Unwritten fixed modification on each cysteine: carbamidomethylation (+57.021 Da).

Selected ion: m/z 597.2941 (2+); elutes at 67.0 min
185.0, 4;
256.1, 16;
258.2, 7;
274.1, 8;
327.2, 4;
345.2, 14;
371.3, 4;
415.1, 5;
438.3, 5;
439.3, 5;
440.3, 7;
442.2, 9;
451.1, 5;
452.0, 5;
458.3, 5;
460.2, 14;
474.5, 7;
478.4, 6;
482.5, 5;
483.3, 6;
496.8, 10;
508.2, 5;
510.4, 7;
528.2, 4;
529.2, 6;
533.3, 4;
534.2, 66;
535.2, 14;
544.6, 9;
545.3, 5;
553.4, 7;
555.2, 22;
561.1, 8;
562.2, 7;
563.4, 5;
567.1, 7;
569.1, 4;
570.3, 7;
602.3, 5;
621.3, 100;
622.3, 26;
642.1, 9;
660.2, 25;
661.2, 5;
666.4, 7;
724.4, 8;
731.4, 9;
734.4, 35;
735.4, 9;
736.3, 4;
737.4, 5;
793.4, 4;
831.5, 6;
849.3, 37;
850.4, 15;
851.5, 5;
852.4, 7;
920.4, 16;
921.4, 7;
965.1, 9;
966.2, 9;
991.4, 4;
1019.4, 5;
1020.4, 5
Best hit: DSAADLSPYVR 99%
Mods: none; Molecular formula: C51H80N14O19; Matched intensity: 65%; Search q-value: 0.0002; Measured neutral mass: 1192.574 Da; Order taken from the database: D1-S2, P8-V10
Peak labels:
* 185.0 = b2-18
* 256.1 = b3-18 or y2-18
* 274.1 = y2 or b3
* 345.2 = b4
* 442.2 = b5-18
* 460.2 = b5
* 496.8 = y9^2
* 534.2 = y4
* 535.2 = y4+i
* 555.2 = b6-18
* 621.3 = y5
* 622.3 = y5+i
* 642.1 = b7-18
* 660.2 = b7
* 661.2 = b7+i
* 734.4 = y6
* 735.4 = y6+i
* 831.5 = y7-18
* 849.3 = y7
* 850.4 = y7+i
* 920.4 = y8 or b9
* 1019.4 = b10

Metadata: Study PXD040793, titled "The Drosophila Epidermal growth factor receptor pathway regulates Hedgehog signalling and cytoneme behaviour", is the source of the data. Species sampled: Drosophila melanogaster. Conditions of this sample: material: whole larvae; genotype: act-Gal4, Gal80ts > UAS-RFP; treatment: RFP-Trap pull-down of RFP alone (control); time: 18 h transgene expression; extract: RFP-Trap immunoprecipitate. Proteins were cut into peptides with trypsin. Run on LTQ Orbitrap Velos, fragmented with CID. Fragments were measured at unit resolution, so match them within 0.5 m/z.